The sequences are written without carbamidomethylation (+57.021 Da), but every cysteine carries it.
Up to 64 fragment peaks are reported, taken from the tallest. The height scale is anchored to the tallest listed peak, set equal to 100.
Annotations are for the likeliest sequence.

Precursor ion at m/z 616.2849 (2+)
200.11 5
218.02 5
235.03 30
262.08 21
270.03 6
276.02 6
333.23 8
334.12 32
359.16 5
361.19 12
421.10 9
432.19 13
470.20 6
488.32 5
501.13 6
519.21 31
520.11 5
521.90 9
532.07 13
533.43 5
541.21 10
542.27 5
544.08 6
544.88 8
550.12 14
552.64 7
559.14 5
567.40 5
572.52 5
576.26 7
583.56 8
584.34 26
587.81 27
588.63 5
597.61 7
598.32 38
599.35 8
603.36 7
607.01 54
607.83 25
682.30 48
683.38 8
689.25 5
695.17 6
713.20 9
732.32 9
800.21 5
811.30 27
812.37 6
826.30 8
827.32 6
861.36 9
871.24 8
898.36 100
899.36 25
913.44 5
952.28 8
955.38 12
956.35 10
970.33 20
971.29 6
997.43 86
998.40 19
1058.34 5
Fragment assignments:
  262.08 y2
  361.19 y3
  432.19 y4
  519.21 y5
  682.30 y6
  811.30 y7
  898.36 y8
  997.43 y9
  235.03 b2
  334.12 b3
  421.10 b4
  550.12 b5
  713.20 b6
  800.21 b7
  871.24 b8
  970.33 b9
  501.13 y5-H2O
  218.02 b2-NH3
  532.07 b5-H2O
  695.17 b6-H2O
  952.28 b9-H2O
  607.01 p-H2O 2+
  520.11 y5 isotope
  683.38 y6 isotope
  812.37 y7 isotope
  899.36 y8 isotope
  971.29 b9 isotope
  998.40 y9 isotope
Likeliest peptide: SM[+15.9949]VSEYSAVSR
Confidence in the match: 0.99
Mods: oxidation on M2; Chemical formula: C50H82N14O20S; Calculated monoisotopic mass: 1230.5551 Da; Error: +0.2 ppm

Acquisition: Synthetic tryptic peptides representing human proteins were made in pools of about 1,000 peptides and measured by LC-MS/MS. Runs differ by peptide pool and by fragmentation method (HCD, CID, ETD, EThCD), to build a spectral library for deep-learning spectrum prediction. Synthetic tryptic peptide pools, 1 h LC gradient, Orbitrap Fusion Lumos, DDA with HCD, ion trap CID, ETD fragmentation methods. The fragmentation method was CID. Fragments were measured at unit resolution, so match them within 0.5 m/z. Sample: chemically synthesised peptides.